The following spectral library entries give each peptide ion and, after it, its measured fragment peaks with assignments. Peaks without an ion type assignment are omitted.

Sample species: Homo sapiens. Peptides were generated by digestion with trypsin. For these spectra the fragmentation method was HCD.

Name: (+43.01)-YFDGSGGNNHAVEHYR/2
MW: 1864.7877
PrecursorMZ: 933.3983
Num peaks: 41
207.0759 199 b1
320.1227 48 int. FDG
338.1809 223 y2
354.1433 58 b2
469.1710 36 b3
475.2401 391 y3
526.1906 44 b4
598.7800 55 y10(2+)
604.2820 476 y4
627.2907 165 y11(2+)
670.8053 121 y12(2+)
690.3103 61 y13-H2O(2+)
690.8068 153 y13-NH3(2+)
699.3170 857 y13(2+)
703.3501 280 y5
748.3206 74 y14-NH3(2+)
756.8290 197 y14(2+)
774.3867 363 y6
821.3528 61 y15-H2O(2+)
821.8533 124 y15-NH3(2+)
830.3639 515 y15(2+)
911.4479 219 y7
924.3945 170 precursor-H2O(2+)
924.8866 999 precursor-NH3(2+)
1025.4867 105 y8
1075.3794 38 b10-NH3
1092.4117 85 b10
1139.5288 64 y9
1146.4154 40 b11-NH3
1163.4442 89 b11
1196.5535 116 y10
1245.4929 44 b12-NH3
1253.5743 183 y11
1262.5154 88 b12
1340.6053 83 y12
1374.5236 33 b13-NH3
1391.5560 80 b13
1397.6265 141 y13
1512.6449 148 y14
1528.6053 37 b14
1691.6743 39 b15
Assignment confidence: confident

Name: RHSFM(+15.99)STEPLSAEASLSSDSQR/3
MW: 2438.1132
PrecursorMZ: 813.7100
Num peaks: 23
183.1485 96 int. PL-CO
211.1437 88 int. PL
390.2089 126 y3
487.7097 112 b8-H2O(2+)
496.7178 155 b8(2+)
505.2287 153 y4
545.2435 165 b9(2+)
592.2682 192 y5
601.7764 169 b10(2+)
636.2867 381 b11-H2O(2+)
645.3034 140 b11(2+)
671.8071 444 b12-H2O(2+)
679.2974 999 y6
680.8192 176 b12(2+)
745.3315 443 b13(2+)
745.8367 477 b13(2+) isotope
792.3784 198 y7
815.3600 410 b15-H2O(2+)
879.4081 797 y8
950.4550 650 y9
992.4226 826 b8
1079.4963 198 y10
1237.5571 206 y12
Assignment confidence: confident